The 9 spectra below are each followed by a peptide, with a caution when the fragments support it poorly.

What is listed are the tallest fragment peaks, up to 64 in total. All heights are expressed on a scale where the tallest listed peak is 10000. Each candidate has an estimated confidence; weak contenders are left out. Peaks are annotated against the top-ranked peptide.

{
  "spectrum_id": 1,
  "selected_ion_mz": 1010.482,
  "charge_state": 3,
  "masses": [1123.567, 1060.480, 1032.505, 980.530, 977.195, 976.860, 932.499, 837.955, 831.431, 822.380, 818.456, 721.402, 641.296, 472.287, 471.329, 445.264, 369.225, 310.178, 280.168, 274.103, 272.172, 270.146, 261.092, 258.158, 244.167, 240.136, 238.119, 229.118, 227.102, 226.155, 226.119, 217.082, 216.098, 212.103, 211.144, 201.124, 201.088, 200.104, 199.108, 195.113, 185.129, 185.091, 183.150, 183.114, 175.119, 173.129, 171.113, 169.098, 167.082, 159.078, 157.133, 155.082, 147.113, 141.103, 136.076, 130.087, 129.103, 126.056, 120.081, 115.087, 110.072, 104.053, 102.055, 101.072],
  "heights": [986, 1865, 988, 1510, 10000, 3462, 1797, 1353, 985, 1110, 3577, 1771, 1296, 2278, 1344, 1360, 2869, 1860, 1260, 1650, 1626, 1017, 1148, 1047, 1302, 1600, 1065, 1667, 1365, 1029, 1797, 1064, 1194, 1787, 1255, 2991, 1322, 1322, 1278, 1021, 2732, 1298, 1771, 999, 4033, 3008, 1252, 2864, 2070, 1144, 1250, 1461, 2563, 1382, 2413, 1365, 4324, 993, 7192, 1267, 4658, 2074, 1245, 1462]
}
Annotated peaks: no ion series assigned
Assignment: no reliable match

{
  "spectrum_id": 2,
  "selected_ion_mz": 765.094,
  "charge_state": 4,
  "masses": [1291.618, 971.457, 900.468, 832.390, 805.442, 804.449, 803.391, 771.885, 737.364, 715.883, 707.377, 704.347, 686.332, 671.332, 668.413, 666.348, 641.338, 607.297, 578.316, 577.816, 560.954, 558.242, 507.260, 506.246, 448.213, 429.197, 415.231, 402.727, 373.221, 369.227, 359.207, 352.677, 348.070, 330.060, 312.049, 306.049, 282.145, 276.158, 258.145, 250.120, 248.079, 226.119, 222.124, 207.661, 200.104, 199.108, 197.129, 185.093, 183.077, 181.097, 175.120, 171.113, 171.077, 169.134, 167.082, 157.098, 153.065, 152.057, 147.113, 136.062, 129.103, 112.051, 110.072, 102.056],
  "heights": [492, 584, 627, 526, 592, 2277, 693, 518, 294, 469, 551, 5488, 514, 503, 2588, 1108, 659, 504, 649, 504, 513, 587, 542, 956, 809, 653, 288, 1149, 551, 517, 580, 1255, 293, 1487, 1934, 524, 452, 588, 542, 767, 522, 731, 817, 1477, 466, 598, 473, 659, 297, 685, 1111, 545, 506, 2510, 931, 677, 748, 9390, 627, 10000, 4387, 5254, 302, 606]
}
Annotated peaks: 147.113 is y1 +K | 276.158 is y2 +E | 506.246 is y4 +TE | 607.297 is y5 +T | 704.347 is y6 +P | 352.677 is y6^2+ | 900.468 is y8 +PV | 1291.618 is b14 | 129.103 is y1-18 | 258.145 is y2-18 | 686.332 is y6-18 | 737.364 is b16-17^2+ | 102.056 is immonium E
Assignment: KAASTNGSDSSATLKASTES(ph)T(ph)PVPTTEEK with an M+2 precursor
Posterior probability: 0.35
Also possible: KAASTNGSDSSATLKAST(ph)EST(ph)PVPTTEEK with an M+2 precursor (prob. 0.10); KAASTNGSDSSATLKAS(ph)TES(ph)TPVPTTEEK with an M+2 precursor (prob. 0.10); KAASTNGSDSSATLKAS(ph)TEST(ph)PVPTTEEK with an M+2 precursor (prob. 0.10)
The peaks do not settle the modification site.

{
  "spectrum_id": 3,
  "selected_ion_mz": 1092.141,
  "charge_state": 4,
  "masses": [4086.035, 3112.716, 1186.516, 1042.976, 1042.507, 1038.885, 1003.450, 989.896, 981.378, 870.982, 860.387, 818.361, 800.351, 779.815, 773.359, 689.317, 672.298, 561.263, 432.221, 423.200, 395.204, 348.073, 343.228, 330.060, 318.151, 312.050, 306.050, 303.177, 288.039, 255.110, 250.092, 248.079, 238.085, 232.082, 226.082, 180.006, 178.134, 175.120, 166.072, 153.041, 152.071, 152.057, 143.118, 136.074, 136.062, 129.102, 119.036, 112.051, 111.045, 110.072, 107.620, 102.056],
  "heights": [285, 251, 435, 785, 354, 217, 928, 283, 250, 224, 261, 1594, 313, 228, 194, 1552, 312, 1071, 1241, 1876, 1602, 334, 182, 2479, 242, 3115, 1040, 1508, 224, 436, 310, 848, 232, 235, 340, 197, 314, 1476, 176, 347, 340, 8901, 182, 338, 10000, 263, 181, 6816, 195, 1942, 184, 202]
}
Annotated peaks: 175.120 is y1 +R | 303.177 is y3 +GA | 432.221 is y4 +E | 561.263 is y5 +E | 689.317 is y6 +Q | 818.361 is y7 +E | 1003.450 is y9 +GQ | 423.200 is b4 | 1038.885 is b19^2+ | 672.298 is y6-17 | 800.351 is y7-18 | 1186.516 is y11-98 | 773.359 is b8-98 | 989.896 is b19-98^2+ | 143.118 is a2 | 395.204 is a4 | 102.056 is immonium E | 110.072 is immonium H
Assignment: LGDHPPS(ph)SDGEHEADGEHEPDC(cam)EEDEENS(ph)GQEQEEGAR with an M+2 precursor
Posterior probability: 0.45
Also possible: LGDHPPSS(ph)DGEHEADGEHEPDC(cam)EEDEENS(ph)GQEQEEGAR with an M+2 precursor (prob. 0.45)
The peaks do not settle the modification site.

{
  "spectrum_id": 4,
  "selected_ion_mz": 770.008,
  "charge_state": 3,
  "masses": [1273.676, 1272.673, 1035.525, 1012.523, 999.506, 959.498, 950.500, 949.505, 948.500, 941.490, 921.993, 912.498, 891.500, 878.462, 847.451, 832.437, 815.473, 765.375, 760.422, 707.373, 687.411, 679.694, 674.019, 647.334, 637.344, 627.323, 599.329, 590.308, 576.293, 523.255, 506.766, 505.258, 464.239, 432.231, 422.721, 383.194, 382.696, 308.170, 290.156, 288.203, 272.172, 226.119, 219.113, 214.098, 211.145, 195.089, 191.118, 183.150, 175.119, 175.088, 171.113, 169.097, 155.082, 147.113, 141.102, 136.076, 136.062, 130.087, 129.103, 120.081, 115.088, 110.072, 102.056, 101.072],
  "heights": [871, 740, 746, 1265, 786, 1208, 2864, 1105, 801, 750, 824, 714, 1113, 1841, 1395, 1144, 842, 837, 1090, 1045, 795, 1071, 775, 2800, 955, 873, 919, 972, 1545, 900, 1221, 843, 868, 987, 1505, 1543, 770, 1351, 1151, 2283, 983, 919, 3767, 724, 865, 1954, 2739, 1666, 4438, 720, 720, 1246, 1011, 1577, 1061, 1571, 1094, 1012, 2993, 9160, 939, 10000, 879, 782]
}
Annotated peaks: 175.119 is y1 +R | 505.258 is y4 +AQM | 576.293 is y5 +A | 647.334 is y6 +A | 760.422 is y7 +I | 847.451 is y8 +S | 948.500 is y9 +T | 1035.525 is y10 +S | 464.239 is b4-98 | 101.072 is immonium Q | 102.056 is immonium E | 110.072 is immonium H | 120.081 is immonium F | 949.505 is y9 13C | 950.500 is y9 13C2
Assignment: T(ph)RSHM(ox)AFENTSTSIAAAQMR with an M+2 precursor
Posterior probability: 0.40
Also possible: TRS(ph)HM(ox)AFENTSTSIAAAQMR with an M+2 precursor (prob. 0.30); TRSHM(ox)AFENT(ph)STSIAAAQMR with an M+2 precursor (prob. 0.15)
The peaks do not settle the modification site.

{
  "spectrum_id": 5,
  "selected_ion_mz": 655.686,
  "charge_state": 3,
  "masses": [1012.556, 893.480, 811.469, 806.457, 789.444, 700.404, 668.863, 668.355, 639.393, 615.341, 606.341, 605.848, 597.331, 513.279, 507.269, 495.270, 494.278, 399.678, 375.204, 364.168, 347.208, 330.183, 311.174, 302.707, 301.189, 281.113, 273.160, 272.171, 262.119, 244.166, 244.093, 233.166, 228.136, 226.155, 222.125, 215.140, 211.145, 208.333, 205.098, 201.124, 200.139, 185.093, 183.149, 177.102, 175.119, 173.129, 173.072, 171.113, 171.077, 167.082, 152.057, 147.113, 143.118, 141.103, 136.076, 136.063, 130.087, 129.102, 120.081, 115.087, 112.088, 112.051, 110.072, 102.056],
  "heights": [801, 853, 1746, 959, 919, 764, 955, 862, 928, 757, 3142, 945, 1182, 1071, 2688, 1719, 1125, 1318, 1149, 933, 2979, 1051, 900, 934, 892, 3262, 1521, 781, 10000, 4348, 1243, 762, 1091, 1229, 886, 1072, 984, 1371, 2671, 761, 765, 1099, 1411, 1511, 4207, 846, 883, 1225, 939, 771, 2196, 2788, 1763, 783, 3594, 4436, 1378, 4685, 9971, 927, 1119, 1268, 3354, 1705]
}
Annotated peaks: 147.113 is y1 +K | 244.166 is y2 +P | 244.093 is b2 +EN | 513.279 is b4 +IR | 129.102 is y1-18 | 130.087 is y1-17 | 226.155 is y2-18 | 668.355 is y12-18^2+ | 495.270 is b4-18 | 806.457 is b7-18 | 893.480 is b8-18 | 102.056 is a1 | 112.088 is immonium R-17 | 668.863 is y12-18^2+ 13C
Assignment: ENIRPLTSTAVIRTS(ph)PK with an M+2 precursor
Posterior probability: 0.55
Also possible: ENIRPLTST(ph)AVIRTSPK with an M+2 precursor (prob. 0.10); ENIRPLTS(ph)TAVIRTSPK with an M+2 precursor (prob. 0.10); ENIRPLTSTAVIRT(ph)SPK with an M+2 precursor (prob. 0.10)
The peaks do not settle the modification site.

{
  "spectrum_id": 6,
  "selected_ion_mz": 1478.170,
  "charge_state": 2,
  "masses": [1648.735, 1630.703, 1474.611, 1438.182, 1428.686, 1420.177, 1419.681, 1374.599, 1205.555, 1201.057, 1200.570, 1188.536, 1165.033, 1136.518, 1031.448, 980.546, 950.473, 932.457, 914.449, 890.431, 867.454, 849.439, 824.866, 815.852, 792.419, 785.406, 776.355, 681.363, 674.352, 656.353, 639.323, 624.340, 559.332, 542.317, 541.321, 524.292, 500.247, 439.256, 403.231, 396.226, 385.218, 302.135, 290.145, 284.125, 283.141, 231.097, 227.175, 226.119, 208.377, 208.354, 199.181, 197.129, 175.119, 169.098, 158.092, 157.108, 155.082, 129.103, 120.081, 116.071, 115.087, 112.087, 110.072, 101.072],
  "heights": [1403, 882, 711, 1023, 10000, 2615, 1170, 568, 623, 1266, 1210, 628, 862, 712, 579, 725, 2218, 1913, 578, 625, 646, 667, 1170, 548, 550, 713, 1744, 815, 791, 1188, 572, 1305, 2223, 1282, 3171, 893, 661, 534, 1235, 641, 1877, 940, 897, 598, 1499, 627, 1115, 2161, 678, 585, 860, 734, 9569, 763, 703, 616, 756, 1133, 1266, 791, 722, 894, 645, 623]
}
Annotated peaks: 175.119 is y1 +R | 290.145 is y2 +D | 403.231 is y3 +I | 559.332 is y4 +R | 674.352 is y5 +D | 950.473 is y7 +FE | 227.175 is b2 +LL | 867.454 is b9 | 980.546 is b10 +L | 157.108 is y1-18 | 158.092 is y1-17 | 385.218 is y3-18 | 541.321 is y4-18 | 656.353 is y5-18 | 932.457 is y7-18 | 1205.555 is y10-98 | 1648.735 is y14-98 | 824.866 is y14-98^2+ | 1136.518 is y20-98^2+ | 1165.033 is y21-98^2+ | 1200.570 is y22-98^2+ | 439.256 is b4-18 | 792.419 is b8-18 | 849.439 is b9-18 | 199.181 is a2 | 1428.686 is precursor-98^2+ | 155.082 is GP internal | 226.119 is PQ internal | 231.097 is TE internal | 283.141 is GPQ internal | 284.125 is TEA-18 internal | 302.135 is TEA internal | 396.226 is PQGL internal | 500.247 is DRID internal | 624.340 is PQGLLD internal | 101.072 is immonium Q | 112.087 is immonium R-17 | 120.081 is immonium F
Assignment: LLTEAGPQGLLDEQGEAS(ph)DFEDRIDR with an M+1 precursor
Posterior probability: 0.99
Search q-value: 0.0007

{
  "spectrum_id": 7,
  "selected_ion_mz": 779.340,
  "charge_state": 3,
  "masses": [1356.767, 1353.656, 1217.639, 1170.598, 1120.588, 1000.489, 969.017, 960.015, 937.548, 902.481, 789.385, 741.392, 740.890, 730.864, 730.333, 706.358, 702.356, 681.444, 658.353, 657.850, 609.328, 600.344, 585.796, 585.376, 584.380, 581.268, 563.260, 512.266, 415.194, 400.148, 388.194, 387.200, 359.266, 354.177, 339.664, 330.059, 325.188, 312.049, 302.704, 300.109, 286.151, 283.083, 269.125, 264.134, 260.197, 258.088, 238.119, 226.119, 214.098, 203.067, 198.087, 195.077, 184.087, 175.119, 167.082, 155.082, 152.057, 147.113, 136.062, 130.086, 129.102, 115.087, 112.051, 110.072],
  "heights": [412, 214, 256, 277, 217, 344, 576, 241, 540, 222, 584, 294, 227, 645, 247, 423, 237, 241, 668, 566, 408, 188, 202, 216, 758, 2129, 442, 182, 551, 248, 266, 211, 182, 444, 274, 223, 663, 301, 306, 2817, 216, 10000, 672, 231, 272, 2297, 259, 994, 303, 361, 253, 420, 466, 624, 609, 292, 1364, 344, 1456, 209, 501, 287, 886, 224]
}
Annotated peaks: 175.119 is y1 +R | 702.356 is y6 | 789.385 is y7 +S | 902.481 is y8 +L | 1170.598 is y11 +PGN | 585.796 is y11^2+
Assignment: STNGANGASAS(ph)PAPGNLSANDNIR
Posterior probability: 0.40
Also possible: S(ph)TNGANGASASPAPGNLSANDNIR (prob. 0.05); STNGANGAS(ph)ASPAPGNLSANDNIR (prob. 0.05)
The peaks do not settle the modification site.

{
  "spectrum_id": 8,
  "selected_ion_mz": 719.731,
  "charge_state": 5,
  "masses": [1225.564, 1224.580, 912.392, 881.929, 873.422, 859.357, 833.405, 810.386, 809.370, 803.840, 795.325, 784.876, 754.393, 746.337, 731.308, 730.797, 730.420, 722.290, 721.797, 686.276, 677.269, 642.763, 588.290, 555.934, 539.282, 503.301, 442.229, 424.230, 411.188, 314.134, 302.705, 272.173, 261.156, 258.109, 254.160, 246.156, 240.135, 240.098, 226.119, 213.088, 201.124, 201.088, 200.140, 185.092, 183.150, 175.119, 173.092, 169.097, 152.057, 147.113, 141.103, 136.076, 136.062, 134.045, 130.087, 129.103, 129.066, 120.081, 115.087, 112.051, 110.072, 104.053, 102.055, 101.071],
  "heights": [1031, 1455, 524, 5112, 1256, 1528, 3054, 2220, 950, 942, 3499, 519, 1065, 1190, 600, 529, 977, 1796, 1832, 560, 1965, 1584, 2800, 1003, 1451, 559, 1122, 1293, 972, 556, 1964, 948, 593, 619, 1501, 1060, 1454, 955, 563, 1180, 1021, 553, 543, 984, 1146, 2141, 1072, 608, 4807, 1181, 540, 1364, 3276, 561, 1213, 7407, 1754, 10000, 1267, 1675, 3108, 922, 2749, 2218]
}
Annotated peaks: 147.113 is y1 +K | 261.156 is y2 +N | 912.392 is y9 | 1224.580 is y12 +PSK | 784.876 is y15^2+ +SEK | 833.405 is y16^2+ +P | 555.934 is y16^3+ | 881.929 is y17^2+ +P | 588.290 is y17^3+ | 129.066 is b2 +GA | 686.276 is b6 | 730.797 is b14^2+ | 795.325 is b15^2+ +E | 859.357 is b16^2+ +Q | 129.103 is y1-18 | 130.087 is y1-17 | 873.422 is y17-17^2+ | 642.763 is b12-18^2+ | 721.797 is b14-18^2+ | 722.290 is b14-17^2+ | 746.337 is b15-98^2+ | 101.071 is a2 | 173.092 is AE-28 internal | 185.092 is PS internal | 201.088 is AE internal | 240.098 is EQ-18 internal | 258.109 is EQ internal | 314.134 is PSE internal | 411.188 is PPSE internal | 442.229 is AEQL internal | 539.282 is PPSEK internal | 102.055 is immonium E | 110.072 is immonium H | 120.081 is immonium F
Assignment: GASS(ph)FRHSASFSSAEQLPPSEKPSKSESSSSSNK with an M+2 precursor
Posterior probability: 0.40
Also possible: GAS(ph)SFRHSASFSSAEQLPPSEKPSKSESSSSSNK with an M+2 precursor (prob. 0.35)
The peaks do not settle the modification site.

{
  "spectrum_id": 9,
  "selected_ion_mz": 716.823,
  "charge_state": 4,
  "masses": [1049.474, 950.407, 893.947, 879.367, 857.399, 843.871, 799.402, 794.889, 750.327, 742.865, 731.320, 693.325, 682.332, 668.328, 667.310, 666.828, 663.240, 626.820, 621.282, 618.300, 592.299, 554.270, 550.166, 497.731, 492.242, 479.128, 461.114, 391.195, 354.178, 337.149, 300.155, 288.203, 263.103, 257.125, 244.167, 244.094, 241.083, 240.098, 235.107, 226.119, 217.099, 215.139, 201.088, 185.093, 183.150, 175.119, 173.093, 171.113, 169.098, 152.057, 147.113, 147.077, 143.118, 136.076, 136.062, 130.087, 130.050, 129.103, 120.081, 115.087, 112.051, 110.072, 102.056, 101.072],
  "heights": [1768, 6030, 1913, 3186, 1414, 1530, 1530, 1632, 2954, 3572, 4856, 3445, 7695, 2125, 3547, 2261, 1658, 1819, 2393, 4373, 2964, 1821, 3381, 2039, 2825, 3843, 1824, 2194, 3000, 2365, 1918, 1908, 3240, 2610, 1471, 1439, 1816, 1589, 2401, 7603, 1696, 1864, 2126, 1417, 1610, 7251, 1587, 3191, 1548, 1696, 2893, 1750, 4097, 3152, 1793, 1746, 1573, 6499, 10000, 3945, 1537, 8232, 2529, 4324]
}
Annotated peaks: 175.119 is y1 +R | 391.195 is y3 +SE | 492.242 is y4 +T | 621.282 is y5 +E | 750.327 is y6 +E | 879.367 is y7 +E | 950.407 is y8 +A | 1049.474 is y9 +V | 731.320 is b13^2+ | 843.871 is b15^2+ +PQ | 857.399 is b9-98 | 497.731 is b10-98^2+ | 554.270 is b11-98^2+ | 618.300 is b12-98^2+ | 682.332 is b13-98^2+ | 794.889 is b15-98^2+ | 300.155 is VAE internal | 354.178 is QQP internal | 101.072 is immonium Q | 102.056 is immonium E | 110.072 is immonium H
Assignment: S(ph)RGPSTASMHIQQPQQVAEEETSER with an M+1 precursor
Posterior probability: 0.40
Also possible: SRGPS(ph)TASMHIQQPQQVAEEETSER with an M+1 precursor (prob. 0.30); SRGPSTAS(ph)MHIQQPQQVAEEETSER with an M+1 precursor (prob. 0.15); SRGPST(ph)ASMHIQQPQQVAEEETSER with an M+1 precursor (prob. 0.10)
The peaks do not settle the modification site.

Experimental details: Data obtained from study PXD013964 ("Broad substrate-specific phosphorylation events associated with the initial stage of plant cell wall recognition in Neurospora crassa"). The sample originates from Neurospora crassa. The peptides come from proteins digested with trypsin. Mass spectrometer used: Q Exactive.